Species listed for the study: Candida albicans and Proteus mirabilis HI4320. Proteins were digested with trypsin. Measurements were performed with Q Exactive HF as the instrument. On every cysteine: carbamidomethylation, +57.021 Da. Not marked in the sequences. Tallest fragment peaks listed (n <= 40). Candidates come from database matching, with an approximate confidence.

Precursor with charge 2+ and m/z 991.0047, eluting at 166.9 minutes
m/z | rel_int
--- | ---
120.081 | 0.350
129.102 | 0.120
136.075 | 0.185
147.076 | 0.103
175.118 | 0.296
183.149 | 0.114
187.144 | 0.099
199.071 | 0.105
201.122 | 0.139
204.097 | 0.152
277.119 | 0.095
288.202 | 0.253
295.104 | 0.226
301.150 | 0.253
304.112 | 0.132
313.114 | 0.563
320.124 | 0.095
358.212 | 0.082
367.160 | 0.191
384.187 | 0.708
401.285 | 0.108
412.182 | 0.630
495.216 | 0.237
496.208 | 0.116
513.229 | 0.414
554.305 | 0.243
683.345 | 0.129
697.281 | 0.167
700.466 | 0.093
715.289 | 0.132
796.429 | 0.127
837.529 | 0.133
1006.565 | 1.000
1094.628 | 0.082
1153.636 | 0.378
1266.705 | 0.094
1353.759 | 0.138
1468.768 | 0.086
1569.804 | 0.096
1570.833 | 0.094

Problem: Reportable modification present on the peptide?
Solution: Yes, namely cyclisation to pyroglutamate on the N-terminus.

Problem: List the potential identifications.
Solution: {"[Gln->pyro-Glu]-QSNVTDSLFPLLEHELR": 0.99}

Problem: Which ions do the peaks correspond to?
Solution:
120.081 → imm. F
175.118 → y_1
199.071 → b_2
201.122 → internal-VT
288.202 → y_2
295.104 → b_3-H2O
301.150 → internal-SNV
304.112 → internal-TDS
313.114 → b_3
358.212 → internal-LFP
384.187 → a_4
412.182 → b_4
495.216 → b_5-H2O
496.208 → b_5-NH3
513.229 → b_5
554.305 → y_4
683.345 → y_5
697.281 → b_7-H2O
715.289 → b_7
796.429 → y_6
1006.565 → y_8
1153.636 → y_9
1266.705 → y_10
1353.759 → y_11
1468.768 → y_12

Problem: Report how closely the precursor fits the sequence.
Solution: Taking 991.0049 as the calculated m/z, the error equals -0.2 ppm.